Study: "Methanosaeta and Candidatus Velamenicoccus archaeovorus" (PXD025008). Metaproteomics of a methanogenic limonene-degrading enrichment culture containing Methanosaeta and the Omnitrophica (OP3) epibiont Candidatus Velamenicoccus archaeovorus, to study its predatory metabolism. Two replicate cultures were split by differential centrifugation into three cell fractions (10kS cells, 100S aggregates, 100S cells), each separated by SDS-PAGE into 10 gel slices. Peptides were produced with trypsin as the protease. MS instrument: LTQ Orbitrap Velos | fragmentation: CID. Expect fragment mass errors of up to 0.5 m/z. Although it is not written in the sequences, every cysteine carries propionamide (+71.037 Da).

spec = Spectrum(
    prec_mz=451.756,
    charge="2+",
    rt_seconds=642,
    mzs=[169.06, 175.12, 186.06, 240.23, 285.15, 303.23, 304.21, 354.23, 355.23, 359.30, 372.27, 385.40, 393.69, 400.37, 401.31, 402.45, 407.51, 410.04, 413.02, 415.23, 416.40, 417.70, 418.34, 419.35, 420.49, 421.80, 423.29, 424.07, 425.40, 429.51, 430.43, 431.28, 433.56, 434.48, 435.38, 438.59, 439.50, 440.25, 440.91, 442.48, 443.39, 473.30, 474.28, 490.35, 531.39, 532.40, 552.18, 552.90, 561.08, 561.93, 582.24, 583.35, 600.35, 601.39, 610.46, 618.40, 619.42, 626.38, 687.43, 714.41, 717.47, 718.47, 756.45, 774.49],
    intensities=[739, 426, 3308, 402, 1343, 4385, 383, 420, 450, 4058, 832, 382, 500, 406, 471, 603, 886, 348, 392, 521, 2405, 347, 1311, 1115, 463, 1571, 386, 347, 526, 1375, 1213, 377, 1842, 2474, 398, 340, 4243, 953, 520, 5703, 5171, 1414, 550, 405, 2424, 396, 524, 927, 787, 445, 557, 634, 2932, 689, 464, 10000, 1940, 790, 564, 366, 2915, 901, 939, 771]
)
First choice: ANVSLDRK (near certain, 99%)
Modifications: none
Explained intensity: 57%
Peak assignments: y2 = 303.23 | y3 = 418.34 | y4 = 531.39 | y5 = 618.40 | y6 = 717.47 | y6^2 = 359.30 | y7^2 = 416.40 | b2 = 186.06 | b3 = 285.15 | b4 = 372.27 | b6 = 600.35 | b7 = 756.45 | y3-NH3 = 401.31 | b2-NH3 = 169.06 | b4-H2O = 354.23 | b4-NH3 = 355.23 | b6-H2O = 582.24 | b6-NH3 = 583.35 | prec-H2O^2 = 442.48 | y4 iso1 = 532.40 | y5 iso1 = 619.42 | y6 iso1 = 718.47